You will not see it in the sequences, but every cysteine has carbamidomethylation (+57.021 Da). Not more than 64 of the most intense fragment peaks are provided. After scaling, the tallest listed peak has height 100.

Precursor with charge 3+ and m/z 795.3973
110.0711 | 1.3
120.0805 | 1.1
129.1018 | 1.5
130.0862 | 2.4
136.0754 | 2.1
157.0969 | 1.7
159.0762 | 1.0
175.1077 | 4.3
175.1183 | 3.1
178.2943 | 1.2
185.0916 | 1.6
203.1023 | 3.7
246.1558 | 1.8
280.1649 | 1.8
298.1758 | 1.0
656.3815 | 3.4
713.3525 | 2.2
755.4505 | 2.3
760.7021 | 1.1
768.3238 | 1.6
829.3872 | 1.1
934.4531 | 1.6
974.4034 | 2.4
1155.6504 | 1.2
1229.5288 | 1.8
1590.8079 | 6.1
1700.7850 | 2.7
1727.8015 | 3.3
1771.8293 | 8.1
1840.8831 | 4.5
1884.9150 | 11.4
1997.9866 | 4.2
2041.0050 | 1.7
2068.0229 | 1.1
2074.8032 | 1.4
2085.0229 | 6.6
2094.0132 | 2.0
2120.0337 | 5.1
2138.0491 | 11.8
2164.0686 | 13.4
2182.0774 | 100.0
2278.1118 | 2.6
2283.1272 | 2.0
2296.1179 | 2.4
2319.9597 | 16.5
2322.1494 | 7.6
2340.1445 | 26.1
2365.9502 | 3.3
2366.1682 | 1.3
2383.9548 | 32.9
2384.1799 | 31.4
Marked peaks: 175.1183 [y1 +R]; 656.3815 [y6]; 755.4505 [y7 +V]; 1155.6504 [y11]; 1700.7850 [y15]; 1771.8293 [y16 +A]; 1884.9150 [y17 +I]; 1997.9866 [y18 +I]; 2085.0229 [y19 +S]; 2182.0774 [y20 +P]; 2283.1272 [y21 +T]; 203.1023 [b2 +TT]; 1229.5288 [b11]; 934.4531 [y17-NH3 2+]; 2164.0686 [y20-H2O]; 185.0916 [b2-H2O]; 175.1077 [a2]; 2384.1799 [parent]; 129.1018 [int(VG-CO)]; 157.0969 [int(VG)]; 280.1649 [int(PSI-H2O)]; 298.1758 [int(PSI)]; 136.0754 [immonium Y]
Peptide call: TTPSIIAYTQDGETLVGQPAKR with a calcium ion in place of two protons (+37.947 Da); the site is not settled 0.90
Observed mass: 2383.170 Da

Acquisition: Digestion protease: trypsin. The mass spectrometer used for acquisition was Orbitrap Fusion Lumos. Fragment m/z values are singly charged equivalents where a charge could be assigned, and as recorded otherwise.